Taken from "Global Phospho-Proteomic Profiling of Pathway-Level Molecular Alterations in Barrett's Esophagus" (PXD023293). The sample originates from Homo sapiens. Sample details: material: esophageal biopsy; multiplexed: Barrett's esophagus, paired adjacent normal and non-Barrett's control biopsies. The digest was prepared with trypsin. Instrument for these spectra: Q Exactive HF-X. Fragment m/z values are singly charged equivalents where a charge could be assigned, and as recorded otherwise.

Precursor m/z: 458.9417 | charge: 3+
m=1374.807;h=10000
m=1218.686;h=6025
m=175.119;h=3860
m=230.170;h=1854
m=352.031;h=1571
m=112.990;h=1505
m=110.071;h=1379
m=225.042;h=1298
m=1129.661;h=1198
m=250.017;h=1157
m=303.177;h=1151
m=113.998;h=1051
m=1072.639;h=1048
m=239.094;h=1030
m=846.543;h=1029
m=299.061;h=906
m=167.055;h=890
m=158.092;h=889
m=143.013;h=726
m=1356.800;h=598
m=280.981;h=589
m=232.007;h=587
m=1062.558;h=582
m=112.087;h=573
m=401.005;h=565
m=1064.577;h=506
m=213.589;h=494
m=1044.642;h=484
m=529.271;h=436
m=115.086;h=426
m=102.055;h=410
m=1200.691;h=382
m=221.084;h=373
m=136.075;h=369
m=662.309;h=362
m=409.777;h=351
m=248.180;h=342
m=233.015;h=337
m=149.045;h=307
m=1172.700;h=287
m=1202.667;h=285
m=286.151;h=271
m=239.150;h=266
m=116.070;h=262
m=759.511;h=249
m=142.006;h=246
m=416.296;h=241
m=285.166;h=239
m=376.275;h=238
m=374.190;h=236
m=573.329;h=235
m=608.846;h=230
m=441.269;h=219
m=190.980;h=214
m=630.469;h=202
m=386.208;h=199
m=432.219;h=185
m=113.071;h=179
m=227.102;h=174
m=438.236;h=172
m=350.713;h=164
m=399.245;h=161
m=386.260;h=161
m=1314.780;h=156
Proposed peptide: (+229.16)-AK(+229.16)TSPEGAR
ID confidence: almost certain, 99%
Not ruled out: -
Modifications: a TMT 6/10/11-plex tag on the N-terminus and a TMT 6/10/11-plex tag on K2
Calculated monoisotopic mass: 1373.8033 Da
Mass error: +0.0 ppm
Explained intensity: 47%
Cleavages seen: 6 of 8
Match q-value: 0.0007
From protein: LIM domain-binding protein 3 (LDB3, O75112)
Precursor neutral mass: 1373.803 Da
Order not shown by the fragments: A1-T3
Assignments: immonium E at 102.055, immonium R-NH3 at 112.087, y1-NH3 at 158.092, y1 at 175.119, whole tag at 230.170, y3-H2O at 285.166, y3-NH3 at 286.151, y3 at 303.177, y4 at 432.219, y5 at 529.271, a2 at 630.469, b3 at 759.511, b4 at 846.543, a6 at 1044.642, b6 at 1072.639, b7 at 1129.661, a8 at 1172.700, b8 at 1200.691, prec at 1374.807